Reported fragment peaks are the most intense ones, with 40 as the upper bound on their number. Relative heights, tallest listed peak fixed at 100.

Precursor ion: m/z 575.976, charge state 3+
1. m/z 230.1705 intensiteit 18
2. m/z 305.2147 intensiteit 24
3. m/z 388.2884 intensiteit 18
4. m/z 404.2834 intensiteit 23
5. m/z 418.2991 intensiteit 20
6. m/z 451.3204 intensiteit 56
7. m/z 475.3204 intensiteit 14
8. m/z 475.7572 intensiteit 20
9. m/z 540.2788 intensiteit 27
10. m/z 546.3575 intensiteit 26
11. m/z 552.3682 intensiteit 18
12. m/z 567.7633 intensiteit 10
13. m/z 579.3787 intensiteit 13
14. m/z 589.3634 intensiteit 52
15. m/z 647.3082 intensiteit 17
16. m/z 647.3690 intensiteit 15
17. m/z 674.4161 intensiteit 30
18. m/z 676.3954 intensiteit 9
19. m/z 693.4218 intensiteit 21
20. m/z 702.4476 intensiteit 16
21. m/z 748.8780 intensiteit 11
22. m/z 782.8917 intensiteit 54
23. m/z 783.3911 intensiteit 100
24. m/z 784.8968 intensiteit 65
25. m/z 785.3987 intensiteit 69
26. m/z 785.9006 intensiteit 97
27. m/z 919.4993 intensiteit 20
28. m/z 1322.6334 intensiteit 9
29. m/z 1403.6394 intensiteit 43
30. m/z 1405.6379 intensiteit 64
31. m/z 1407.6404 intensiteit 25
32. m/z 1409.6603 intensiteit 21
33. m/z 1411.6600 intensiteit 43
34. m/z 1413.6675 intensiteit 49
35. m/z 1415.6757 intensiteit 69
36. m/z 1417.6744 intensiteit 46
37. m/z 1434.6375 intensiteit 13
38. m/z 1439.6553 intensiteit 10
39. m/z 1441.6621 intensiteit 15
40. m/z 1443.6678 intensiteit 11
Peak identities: none made
Best hit: unassigned
Neutral mass: 1724.906 Da

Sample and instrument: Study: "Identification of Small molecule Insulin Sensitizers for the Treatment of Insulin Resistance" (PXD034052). The sample was prepared from Mus musculus. Sample details: multiplex: pooled TMTpro-16plex channels of mixed experimental conditions. Digest: trypsin. Measured on Orbitrap Eclipse (HCD).